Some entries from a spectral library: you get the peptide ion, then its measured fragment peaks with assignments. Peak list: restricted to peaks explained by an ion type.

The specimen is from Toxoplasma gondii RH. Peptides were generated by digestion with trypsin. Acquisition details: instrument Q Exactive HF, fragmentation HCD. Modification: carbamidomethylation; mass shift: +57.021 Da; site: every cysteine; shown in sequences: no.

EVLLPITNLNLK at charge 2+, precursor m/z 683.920
	102.056 / 5% (a1)
	129.102 / 4% (y1-H2O)
	130.086 / 2% (y1-NH3)
	147.113 / 4% (y1)
	183.149 / 16% (internal LP-CO)
	199.181 / 8% (internal LL-CO)
	201.124 / 43% (a2)
	211.108 / 11% (b2-H2O)
	211.144 / 10% (internal LP)
	213.160 / 2% (internal VL)
	216.097 / 5% (internal TN)
	227.176 / 3% (internal LL)
	228.133 / 4% (internal NL)
	229.118 / 100% (b2)
	260.197 / 2% (y2)
	312.191 / 4% (internal PIT)
	324.191 / 20% (b3-H2O)
	329.182 / 3% (internal ITN)
	342.203 / 49% (b3)
	357.214 / 4% (y3-NH3)
	374.240 / 10% (y3)
	426.236 / 8% (internal PITN)
	447.774 / 3% (y8-H2O++)
	456.781 / 17% (y8++)
	487.325 / 7% (y4)
	513.317 / 2% (y9++)
	539.321 / 12% (internal PITNL)
	601.365 / 7% (y5)
	653.360 / 8% (internal PITNLN)
	702.417 / 26% (y6)
	894.539 / 2% (y8-H2O)
	895.535 / 8% (y8-NH3)
	912.553 / 84% (y8)
	1025.642 / 9% (y9)
	1138.722 / 3% (y10)
Confidence: 99%

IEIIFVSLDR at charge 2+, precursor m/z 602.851
	86.097 / 91% (immonium L/I)
	102.056 / 7% (immonium E)
	112.087 / 4% (immonium R-NH3)
	120.081 / 19% (immonium F)
	175.119 / 34% (y1)
	199.181 / 15% (internal II-CO)
	215.139 / 50% (a2)
	227.175 / 6% (internal II)
	233.165 / 4% (internal IF-CO)
	243.134 / 100% (b2)
	261.159 / 5% (internal IF)
	273.119 / 7% (y2-NH3)
	356.218 / 22% (b3)
	490.265 / 19% (y4)
	589.329 / 22% (y5)
	736.400 / 61% (y6)
	849.485 / 48% (y7)
	962.561 / 31% (y8)
	1091.610 / 9% (y9)
Confidence: 99%

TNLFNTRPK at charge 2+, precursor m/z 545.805
	84.082 / 6% (immonium K-NH3)
	86.097 / 68% (immonium L/I)
	112.087 / 11% (immonium R-NH3)
	120.081 / 14% (immonium F)
	129.103 / 5% (y1-H2O)
	188.103 / 8% (a2)
	198.089 / 5% (b2-H2O)
	199.072 / 7% (b2-NH3)
	216.098 / 100% (b2)
	244.166 / 14% (y2)
	329.183 / 15% (b3)
	372.200 / 6% (internal NTR)
	438.261 / 5% (y7++)
	501.319 / 11% (y4)
	519.273 / 5% (internal FNTR)
	598.332 / 9% (y5-NH3)
	615.360 / 42% (y5)
	745.404 / 8% (y6-NH3)
	762.428 / 59% (y6)
	875.512 / 28% (y7)
Confidence: 99%